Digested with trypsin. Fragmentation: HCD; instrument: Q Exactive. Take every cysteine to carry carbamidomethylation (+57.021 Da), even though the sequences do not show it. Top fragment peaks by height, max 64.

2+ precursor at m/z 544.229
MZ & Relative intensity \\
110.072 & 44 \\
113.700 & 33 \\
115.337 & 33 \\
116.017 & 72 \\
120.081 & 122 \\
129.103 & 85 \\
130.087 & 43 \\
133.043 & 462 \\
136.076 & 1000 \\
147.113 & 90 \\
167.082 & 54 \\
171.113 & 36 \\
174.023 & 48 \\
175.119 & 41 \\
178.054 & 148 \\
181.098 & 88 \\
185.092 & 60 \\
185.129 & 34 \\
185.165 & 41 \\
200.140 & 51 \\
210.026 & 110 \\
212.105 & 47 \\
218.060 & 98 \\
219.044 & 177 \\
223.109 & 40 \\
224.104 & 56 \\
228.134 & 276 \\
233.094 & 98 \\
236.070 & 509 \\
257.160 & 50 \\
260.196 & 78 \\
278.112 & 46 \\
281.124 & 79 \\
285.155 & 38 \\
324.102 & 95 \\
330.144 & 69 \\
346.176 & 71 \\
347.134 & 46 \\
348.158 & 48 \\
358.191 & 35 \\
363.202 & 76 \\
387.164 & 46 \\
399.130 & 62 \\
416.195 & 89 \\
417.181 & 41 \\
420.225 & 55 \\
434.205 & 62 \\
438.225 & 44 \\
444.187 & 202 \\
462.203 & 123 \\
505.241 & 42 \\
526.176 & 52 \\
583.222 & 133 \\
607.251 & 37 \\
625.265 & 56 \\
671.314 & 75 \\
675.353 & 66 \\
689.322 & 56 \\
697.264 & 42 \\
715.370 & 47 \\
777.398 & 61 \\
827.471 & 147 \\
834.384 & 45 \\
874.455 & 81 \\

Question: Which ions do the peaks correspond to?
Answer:
ion	m/z
immonium C(cam)	133.043
immonium Y	136.076
a3	200.140
int(GGP)	212.105
y2-H2O	218.060
b3	228.134
y2	236.070
int(YGG)	278.112
int(PSY-H2O)	330.144
int(PSY)	348.158
y3	399.130
b6	505.241
y5	583.222
b8-H2O	671.314
b8	689.322
y7	697.264
b9-H2O	834.384

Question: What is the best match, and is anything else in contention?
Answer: GGLYGGPSYCG (high)

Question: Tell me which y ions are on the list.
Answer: y2, y3, y5 and y7.

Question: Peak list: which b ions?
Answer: b3, b6 and b8.

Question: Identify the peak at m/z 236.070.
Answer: Ion: y2. m/z: 236.070. Corresponds to the last 2 residues (CG), charge 1+.

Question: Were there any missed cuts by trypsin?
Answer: Missed sites: 0.